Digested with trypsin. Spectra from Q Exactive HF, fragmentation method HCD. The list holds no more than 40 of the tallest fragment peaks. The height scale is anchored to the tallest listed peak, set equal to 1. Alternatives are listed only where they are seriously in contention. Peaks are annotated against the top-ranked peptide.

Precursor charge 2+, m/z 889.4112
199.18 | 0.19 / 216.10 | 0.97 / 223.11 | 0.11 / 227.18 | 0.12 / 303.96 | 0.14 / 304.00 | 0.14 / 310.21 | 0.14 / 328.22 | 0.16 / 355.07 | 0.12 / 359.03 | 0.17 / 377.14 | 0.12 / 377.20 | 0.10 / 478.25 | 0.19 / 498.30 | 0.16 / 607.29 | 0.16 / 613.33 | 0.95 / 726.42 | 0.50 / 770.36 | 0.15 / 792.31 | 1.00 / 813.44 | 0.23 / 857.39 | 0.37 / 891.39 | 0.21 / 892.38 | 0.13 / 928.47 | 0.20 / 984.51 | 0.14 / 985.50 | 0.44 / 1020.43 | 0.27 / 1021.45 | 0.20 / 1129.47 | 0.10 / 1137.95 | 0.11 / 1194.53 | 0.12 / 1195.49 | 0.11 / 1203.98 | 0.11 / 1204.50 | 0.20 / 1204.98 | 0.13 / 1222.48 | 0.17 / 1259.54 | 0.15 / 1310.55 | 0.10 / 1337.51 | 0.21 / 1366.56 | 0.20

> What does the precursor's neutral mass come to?
(m/z − 1.00728) × 2 = 1776.808 Da.

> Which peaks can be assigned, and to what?
792.31 = y6 | 891.39 = y7 | 1020.43 = y8 | 1222.48 = y10 | 1337.51 = y11 | 227.18 = b2 | 328.22 = b3 | 310.21 = b3-18 | 199.18 = a2

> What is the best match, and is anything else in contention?
LLTLDSDEVPEAC(cam)C(cam)R
Chance of being right: 0.99
Competing matches: nothing close
Looks chimeric with: RLLDDISNGYDDSEEGGHTLGDSSYSYETTEK, charge 4, m/z 889.14; its peaks: 377.20 = y3 | 478.25 = y4 | 607.29 = y5 | 613.33 = b5 | 726.42 = b6 | 770.36 = y6 | 813.44 = b7 | 857.39 = y7